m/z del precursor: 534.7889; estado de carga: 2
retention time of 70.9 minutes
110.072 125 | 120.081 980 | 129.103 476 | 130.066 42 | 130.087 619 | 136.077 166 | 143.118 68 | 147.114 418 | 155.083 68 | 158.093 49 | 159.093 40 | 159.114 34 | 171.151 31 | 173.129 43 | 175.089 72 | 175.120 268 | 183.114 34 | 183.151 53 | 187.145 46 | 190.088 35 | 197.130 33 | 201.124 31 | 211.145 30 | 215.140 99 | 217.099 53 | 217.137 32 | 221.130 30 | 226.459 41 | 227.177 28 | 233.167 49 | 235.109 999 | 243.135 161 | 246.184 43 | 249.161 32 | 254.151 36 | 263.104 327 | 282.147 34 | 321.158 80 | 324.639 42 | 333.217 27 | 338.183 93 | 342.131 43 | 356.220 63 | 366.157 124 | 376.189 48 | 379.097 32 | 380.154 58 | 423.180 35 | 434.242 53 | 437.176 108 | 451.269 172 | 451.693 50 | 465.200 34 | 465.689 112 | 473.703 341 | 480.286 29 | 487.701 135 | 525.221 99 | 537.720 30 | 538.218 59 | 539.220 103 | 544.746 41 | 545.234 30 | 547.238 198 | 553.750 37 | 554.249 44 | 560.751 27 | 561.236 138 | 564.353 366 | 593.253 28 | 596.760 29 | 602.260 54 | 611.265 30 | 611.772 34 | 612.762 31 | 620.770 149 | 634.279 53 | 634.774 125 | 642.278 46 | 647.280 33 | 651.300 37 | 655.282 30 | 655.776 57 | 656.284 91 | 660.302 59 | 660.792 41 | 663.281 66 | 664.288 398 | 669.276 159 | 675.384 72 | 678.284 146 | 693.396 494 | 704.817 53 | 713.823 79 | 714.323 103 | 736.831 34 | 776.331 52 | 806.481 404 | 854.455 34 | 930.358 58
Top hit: DFLEILYR
Probability: 0.99
Modifications: none; Elemental formula: C51H77N11O14; Intensity explained: 40%; Cleavages seen: 6 of 7; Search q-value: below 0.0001; Residues the ladder does not order: D1-F2
Matched peaks: 120.081 = imm(F), 136.077 = imm(Y), 158.093 = y1-NH3, 175.120 = y1, 235.109 = a2, 263.104 = b2, 321.158 = y2-NH3, 338.183 = y2, 356.220 = internal-LEI, 376.189 = b3, 434.242 = y3-NH3, 451.269 = y3, 564.353 = y4, 675.384 = y5-H2O, 693.396 = y5, 806.481 = y6

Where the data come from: The peptides come from proteins digested with trypsin. The fragmentation method was HCD.